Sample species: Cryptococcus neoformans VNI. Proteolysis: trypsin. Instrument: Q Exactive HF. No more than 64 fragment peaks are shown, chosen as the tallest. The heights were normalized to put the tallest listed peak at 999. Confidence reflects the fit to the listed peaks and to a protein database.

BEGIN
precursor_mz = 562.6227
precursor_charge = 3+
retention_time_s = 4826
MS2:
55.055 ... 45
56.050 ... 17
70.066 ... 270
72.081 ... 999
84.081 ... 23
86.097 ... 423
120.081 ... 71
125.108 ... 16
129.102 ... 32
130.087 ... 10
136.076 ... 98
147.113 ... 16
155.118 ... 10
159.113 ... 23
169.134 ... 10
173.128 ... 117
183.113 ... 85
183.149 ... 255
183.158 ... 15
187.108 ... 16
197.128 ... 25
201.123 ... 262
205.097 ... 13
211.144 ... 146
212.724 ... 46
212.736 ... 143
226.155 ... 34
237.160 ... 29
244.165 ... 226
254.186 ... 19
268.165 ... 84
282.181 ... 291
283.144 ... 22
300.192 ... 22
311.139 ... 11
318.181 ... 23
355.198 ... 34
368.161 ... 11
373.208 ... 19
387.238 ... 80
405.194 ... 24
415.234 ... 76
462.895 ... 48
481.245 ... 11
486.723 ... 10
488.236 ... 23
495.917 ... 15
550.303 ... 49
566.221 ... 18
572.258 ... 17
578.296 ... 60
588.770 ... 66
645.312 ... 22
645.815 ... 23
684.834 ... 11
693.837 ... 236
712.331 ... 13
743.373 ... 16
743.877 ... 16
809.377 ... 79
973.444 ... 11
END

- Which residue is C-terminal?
  The residue is lysine (K).

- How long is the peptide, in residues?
  Residues: 15.

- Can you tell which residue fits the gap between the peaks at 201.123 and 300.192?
  Peak-to-peak difference 99.069; matches valine (V), residue mass 99.068.

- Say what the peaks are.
  147.113 y1, 244.165 y2, 373.208 y3, 187.108 y3(2+), 488.236 y4, 712.331 y6, 809.377 y7, 405.194 y7(2+), 486.723 y8(2+), 588.770 y10(2+), 645.312 y11(2+), 693.837 y12(2+), 462.895 y12(3+), 743.373 y13(2+), 495.917 y13(3+), 201.123 b2, 300.192 b3, 129.102 y1-18, 130.087 y1-17, 226.155 y2-18, 355.198 y3-18, 684.834 y12-18(2+), 183.113 b2-18, 282.181 b3-18, 173.128 a2, 169.134 int(VP-28), 183.149 int(PL-28), 197.128 int(VP), 205.097 int(GF), 211.144 int(PL), 268.165 int(PLG), 283.144 int(FY-28), 311.139 int(FY), 318.181 int(LGF), 368.161 int(GFY), 415.234 int(PLGF), 481.245 int(LGFY), 566.221 int(PSHDE), 578.296 int(PLGFY), 70.066 Imm-P, 72.081 Imm-V, 84.081 Imm-K-17, 86.097 Imm-L/I, 120.081 Imm-F, 136.076 Imm-Y, 645.815 y11(2+) M+1, 743.877 y13(2+) M+1

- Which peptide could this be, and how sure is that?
  1) LSVPLGFYPSHDEPK (confidence 0.99)